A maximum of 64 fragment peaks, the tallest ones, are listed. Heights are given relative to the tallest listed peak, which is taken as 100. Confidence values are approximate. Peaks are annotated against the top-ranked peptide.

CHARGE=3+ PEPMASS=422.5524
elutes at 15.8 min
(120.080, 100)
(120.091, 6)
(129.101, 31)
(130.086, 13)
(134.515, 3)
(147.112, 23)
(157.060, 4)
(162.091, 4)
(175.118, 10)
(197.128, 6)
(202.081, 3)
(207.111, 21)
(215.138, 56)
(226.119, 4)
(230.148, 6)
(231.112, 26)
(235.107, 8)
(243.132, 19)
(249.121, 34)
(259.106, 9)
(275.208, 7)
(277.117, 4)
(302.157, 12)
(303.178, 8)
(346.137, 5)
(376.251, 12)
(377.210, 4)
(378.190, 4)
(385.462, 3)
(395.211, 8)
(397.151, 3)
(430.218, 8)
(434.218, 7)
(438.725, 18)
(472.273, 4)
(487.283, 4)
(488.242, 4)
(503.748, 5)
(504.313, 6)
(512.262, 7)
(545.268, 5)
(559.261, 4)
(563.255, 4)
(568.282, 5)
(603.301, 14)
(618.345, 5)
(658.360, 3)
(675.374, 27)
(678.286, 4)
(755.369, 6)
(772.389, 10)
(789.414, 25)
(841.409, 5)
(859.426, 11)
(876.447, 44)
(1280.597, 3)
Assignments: y1 147.112 | y2 275.208 | y3 376.251 | y4 504.313 | y5 618.345 | y6 675.374 | y7 789.414 | y7(2+) 395.211 | y8 876.447 | y8(2+) 438.725 | y9(2+) 512.262 | b2 243.132 | y1-18 129.101 | y1-17 130.086 | y4-17 487.283 | y7-17 772.389 | y8-17 859.426 | y8-17(2+) 430.218 | y9-17(2+) 503.748 | a2 215.138 | SN internal 202.081 | FS-28 internal 207.111 | TK internal 230.148 | FS internal 235.107 | EF-28 internal 249.121 | EF-18 internal 259.106 | EF internal 277.117 | imm F 120.080
Best candidate: IEFSNGNQTKK (very strong)
Modifications: none
Calculated monoisotopic mass: 1264.6412 Da
Precursor mass error: -4.6 ppm
Measured neutral mass: 1264.635 Da
Residues whose order the peaks leave open: I1-E2

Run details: Digest: trypsin. Peptides were fragmented with HCD and the spectra were recorded on Orbitrap Exploris 480.